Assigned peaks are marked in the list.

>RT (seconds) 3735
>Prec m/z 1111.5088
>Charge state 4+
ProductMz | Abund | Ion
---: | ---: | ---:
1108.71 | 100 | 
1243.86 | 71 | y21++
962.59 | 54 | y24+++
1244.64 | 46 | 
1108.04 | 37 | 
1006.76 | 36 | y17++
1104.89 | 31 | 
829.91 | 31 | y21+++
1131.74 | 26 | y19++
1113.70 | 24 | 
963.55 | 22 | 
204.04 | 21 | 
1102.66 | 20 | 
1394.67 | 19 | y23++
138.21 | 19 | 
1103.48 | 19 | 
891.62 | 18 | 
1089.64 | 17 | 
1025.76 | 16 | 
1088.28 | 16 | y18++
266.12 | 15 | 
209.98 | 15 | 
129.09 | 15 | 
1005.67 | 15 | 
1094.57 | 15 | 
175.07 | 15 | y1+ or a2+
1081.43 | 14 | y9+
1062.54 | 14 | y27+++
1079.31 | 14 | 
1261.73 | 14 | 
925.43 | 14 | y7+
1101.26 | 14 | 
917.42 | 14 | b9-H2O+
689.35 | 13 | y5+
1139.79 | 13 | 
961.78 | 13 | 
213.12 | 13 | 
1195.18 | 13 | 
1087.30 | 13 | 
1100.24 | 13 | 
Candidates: {"AMC[+57.0215]GGELSEPAGVVLSPDWPQSYSPGQ[+0.9840]DC[+57.0215]VWGVHVQEEKR": "35%", "AMC[+57.0215]GGELSEPAGVVLSPDWPQ[+0.9840]SYSPGQDC[+57.0215]VWGVHVQEEKR": "25%", "AMC[+57.0215]GGELSEPAGVVLSPDWPQSYSPGQDC[+57.0215]VWGVHVQEEKR as its M+1 isotope": "10%"}

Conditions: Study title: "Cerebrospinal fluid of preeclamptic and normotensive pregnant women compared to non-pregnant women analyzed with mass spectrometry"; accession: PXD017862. Sample organism: Homo sapiens. CSF (1 mL) taken before anesthetic administration, centrifuged within one hour, stored at -80 °C; label-free LC-MS/MS on an Orbitrap Fusion Lumos. Sample details: material: cerebrospinal fluid. Digested with trypsin. Mass spectrometer: Orbitrap Fusion Lumos. Fragmentation method: HCD. Fragment m/z values are accurate only to about 0.5.